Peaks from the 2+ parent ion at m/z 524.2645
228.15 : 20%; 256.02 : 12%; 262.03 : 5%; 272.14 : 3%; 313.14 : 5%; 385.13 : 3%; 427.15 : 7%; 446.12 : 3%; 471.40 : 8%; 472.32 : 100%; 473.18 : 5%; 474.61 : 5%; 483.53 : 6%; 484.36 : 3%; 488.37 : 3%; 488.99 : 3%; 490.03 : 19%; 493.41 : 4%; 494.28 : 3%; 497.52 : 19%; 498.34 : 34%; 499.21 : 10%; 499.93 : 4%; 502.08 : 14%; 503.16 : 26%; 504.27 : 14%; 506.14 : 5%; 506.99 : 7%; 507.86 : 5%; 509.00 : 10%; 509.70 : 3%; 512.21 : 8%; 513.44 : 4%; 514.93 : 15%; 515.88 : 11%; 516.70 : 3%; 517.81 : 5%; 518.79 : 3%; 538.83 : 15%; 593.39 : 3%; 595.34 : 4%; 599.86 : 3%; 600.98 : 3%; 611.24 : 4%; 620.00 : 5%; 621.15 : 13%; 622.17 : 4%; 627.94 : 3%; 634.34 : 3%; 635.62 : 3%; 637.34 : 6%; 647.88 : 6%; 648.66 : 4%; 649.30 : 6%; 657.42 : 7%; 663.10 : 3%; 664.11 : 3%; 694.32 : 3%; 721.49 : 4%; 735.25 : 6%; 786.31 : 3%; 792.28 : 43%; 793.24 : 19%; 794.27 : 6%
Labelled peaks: 792.28 = y7+ | 228.15 = a2+ | 793.24 = y7+ 13C | 621.15 = y5+ | 256.02 = b2+ | 427.15 = b4+ | 735.25 = y6+ | 313.14 = b3+ | 262.03 = y2+ | 622.17 = y5+ 13C | 786.31 = b7+
Interpretation: (+57.02)-VVGNPFDSR [0.65] or anything else [0.35]

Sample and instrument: Enzyme: trypsin. Note that fragmentation was by CID. Fragment masses are of low resolution, good to about 0.5 m/z.